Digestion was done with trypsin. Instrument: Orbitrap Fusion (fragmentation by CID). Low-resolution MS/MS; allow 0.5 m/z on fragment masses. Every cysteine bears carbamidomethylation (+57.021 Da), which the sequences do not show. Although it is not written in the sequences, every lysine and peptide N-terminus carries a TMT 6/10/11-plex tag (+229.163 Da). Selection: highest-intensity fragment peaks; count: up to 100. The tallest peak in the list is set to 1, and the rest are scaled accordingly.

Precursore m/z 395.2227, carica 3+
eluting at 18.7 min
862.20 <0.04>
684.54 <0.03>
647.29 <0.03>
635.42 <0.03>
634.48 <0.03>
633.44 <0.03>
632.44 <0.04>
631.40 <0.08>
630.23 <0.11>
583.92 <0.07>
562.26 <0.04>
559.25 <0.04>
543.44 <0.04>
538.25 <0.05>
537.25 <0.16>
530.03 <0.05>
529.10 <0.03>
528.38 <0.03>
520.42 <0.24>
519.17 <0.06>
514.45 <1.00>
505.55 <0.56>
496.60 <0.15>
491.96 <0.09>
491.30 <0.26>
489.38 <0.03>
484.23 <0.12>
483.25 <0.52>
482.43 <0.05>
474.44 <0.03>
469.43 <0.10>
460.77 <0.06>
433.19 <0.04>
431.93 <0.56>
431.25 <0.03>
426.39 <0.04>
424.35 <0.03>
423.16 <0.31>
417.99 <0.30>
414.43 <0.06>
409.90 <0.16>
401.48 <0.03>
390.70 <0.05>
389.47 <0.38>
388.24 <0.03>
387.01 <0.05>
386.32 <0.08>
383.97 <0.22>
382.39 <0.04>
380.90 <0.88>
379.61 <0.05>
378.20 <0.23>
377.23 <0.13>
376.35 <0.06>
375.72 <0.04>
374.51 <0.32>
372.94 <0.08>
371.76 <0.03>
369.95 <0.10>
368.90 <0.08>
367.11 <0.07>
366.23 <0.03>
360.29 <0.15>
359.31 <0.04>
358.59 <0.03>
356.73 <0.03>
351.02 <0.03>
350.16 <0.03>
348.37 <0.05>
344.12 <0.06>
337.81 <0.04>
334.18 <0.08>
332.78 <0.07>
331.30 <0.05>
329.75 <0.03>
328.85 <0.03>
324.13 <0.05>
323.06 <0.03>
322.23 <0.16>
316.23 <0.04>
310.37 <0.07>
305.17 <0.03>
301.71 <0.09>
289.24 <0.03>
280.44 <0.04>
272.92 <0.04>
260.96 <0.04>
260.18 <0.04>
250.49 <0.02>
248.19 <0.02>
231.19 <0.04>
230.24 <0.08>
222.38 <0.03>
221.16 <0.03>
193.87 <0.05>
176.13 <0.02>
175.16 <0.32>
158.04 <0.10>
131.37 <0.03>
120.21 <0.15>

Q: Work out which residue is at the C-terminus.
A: R = arginine.

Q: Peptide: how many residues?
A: 8 residues.

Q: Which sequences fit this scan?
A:
- RGGFNTFR (99%)

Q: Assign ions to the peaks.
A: 175.16 y(1), 322.23 y(2), 423.16 y(3), 537.25 y(4), 386.32 b(1), 647.29 b(4), 431.93 b(6) 2+, 505.55 b(7) 2+, 158.04 y(1)-NH3, 483.25 b(3)-NH3, 389.47 p-H2O 3+, 120.21 immonium F, 424.35 y(3) M+1, 484.23 b(3)-NH3 M+1, 538.25 y(4) M+1

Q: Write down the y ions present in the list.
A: y1, y2, y3 and y4.